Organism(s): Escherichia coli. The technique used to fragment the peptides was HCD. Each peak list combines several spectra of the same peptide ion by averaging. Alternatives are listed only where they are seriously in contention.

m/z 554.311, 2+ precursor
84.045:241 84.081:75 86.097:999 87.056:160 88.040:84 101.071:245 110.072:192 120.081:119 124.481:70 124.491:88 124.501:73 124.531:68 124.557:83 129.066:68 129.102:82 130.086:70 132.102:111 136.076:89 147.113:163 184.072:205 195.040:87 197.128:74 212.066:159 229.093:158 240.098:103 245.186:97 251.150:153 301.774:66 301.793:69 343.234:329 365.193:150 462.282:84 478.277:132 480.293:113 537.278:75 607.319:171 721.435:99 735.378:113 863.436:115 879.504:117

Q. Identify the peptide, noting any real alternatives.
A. LHNIEQQLL
Estimated confidence: confident

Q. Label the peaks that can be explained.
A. [(84.045, "imm E-H2O"), (86.097, "imm L/I"), (87.056, "imm N"), (101.071, "imm Q"), (110.072, "imm H"), (132.102, "y1"), (245.186, "y2"), (251.150, "b2"), (365.193, "b3"), (478.277, "b4"), (607.319, "b5"), (735.378, "b6"), (863.436, "b7")]

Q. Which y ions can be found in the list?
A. y1 and y2.

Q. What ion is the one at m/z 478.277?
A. Ion b4 is the peak at m/z 478.277: the first 4 residues (LHNI), charge 1+.

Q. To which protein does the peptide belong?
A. Dye-decolorizing peroxidase YfeX (yfeX, P76536), residues 255 to 263.